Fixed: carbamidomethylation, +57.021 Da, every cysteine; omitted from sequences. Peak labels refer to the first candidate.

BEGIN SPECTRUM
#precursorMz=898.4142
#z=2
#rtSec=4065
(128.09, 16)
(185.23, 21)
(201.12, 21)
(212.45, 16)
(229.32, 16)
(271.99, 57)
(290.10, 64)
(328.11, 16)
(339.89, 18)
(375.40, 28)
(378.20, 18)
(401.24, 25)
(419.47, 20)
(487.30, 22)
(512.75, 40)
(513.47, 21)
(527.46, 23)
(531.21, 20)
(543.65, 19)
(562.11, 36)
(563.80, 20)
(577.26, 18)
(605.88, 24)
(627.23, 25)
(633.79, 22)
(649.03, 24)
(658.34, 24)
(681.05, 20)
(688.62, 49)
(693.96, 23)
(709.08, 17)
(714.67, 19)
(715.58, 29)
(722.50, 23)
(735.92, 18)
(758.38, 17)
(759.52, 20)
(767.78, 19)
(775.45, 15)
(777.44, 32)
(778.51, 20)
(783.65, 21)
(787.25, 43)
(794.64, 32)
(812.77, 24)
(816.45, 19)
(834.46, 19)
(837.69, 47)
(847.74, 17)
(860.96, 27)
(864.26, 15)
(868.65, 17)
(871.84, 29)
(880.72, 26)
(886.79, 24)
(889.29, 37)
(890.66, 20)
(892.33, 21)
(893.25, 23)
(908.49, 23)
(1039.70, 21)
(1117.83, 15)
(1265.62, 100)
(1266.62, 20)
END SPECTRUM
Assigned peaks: {"b2-H2O": 201.12, "b3-H2O": 271.99, "b3": 290.10, "a4": 375.40, "b5": 531.21, "y5": 577.26, "y7": 837.69, "prec-H2O²⁺": 889.29, "y8": 908.49, "y11": 1265.62, "y11 isotope": 1266.62}
Proposed sequence: MSALQPEMAPYEAAMR (probable)
Modifications: none
Molecular formula: C76H122N20O24S3
Theoretical neutral mass: 1794.8103 Da
Backbone bonds with an ion: 5 of 15
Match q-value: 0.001
Observed mass: 1794.814 Da
Order not shown by the fragments: M1-A3, L4-Q5, P6-M8, P10-Y11, E12-R16

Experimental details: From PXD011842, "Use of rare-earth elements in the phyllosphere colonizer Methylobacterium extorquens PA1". Origin (species): Methylorubrum extorquens PA1. Sample conditions: strain: PA1; material: bacterial cells; setting: in planta (Arabidopsis thaliana phyllosphere). Proteins were digested with trypsin. Data were collected with HCD fragmentation on Orbitrap Fusion. Low-resolution MS/MS; allow 0.5 m/z on fragment masses.